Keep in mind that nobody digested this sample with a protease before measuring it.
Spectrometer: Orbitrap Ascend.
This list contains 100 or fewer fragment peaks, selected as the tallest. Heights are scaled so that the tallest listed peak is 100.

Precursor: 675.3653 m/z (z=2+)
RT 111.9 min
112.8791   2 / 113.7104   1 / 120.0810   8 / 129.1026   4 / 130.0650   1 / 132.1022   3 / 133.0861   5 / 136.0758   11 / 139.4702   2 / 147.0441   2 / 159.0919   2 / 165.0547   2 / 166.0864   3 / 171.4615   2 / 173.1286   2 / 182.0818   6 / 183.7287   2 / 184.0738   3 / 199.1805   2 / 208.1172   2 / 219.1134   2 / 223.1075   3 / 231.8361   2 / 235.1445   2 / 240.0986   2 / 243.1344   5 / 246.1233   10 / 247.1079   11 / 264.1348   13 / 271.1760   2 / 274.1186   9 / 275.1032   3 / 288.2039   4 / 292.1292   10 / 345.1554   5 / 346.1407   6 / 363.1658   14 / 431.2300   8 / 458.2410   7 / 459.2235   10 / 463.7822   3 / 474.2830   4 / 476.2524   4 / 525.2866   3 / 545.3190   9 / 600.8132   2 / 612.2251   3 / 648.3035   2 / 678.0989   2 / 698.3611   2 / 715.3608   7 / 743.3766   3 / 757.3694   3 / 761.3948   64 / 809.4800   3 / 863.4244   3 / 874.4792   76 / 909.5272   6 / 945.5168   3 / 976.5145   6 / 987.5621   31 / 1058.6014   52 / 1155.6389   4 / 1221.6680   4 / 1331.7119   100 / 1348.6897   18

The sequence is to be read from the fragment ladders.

Precursor m/z = 675.3653, charge = 2+, neutral mass = 1348.716 Da.

The y ladder begins at 19.018 (water plus a proton) and is read from the C-terminus:
y1 132.1022: +113.0844 = L/I
y2 288.2039: +156.1017 = R
y3 474.2830: +186.0791 = W
y4 545.3190: +71.0360 = A
y6 761.3948: +216.0758 = possibly C + L/I, or D + T, or E + S
y7 874.4792: +113.0844 = L/I
y8 987.5621: +113.0829 = L/I
y9 1058.6014: +71.0393 = A
y10 1221.6680: +163.0666 = Y
Gap between the last y ion and the whole peptide (MH+): 128.06 = Q

b fragments, read from the N-terminus, starting with one proton (1.007):
b2 292.1292: +291.1219 = possibly Q + Y
b3 363.1658: +71.0366 = A
b4 476.2524: +113.0866 = L/I

Partial sequence: QYALL<gap 216.0758>AWRL. L is written for L/I.

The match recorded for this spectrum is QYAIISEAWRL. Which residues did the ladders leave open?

216.0758: SE, 216.075 by calculation
Peptide mass: 1348.714 Da (calculated).

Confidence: 0.99
Assignments: 874.4792: y7, 761.3948: y6, 1058.6014: y9, 987.5621: y8, 363.1658: b3, 264.1348: a2, 136.0758: Imm-Y, 459.2235: b4-NH3, 292.1292: b2, 274.1186: b2-H2O, 545.3190: y4, 458.2410: b4-H2O, 346.1407: b3-NH3, 345.1554: b3-H2O, 476.2524: b4, 474.2830: y3, 1221.6680: y10, 288.2039: y2, 132.1022: y1, 275.1032: b2-NH3, 271.1760: y2-NH3, 600.8132: b10-H2O^2, 159.0919: Imm-W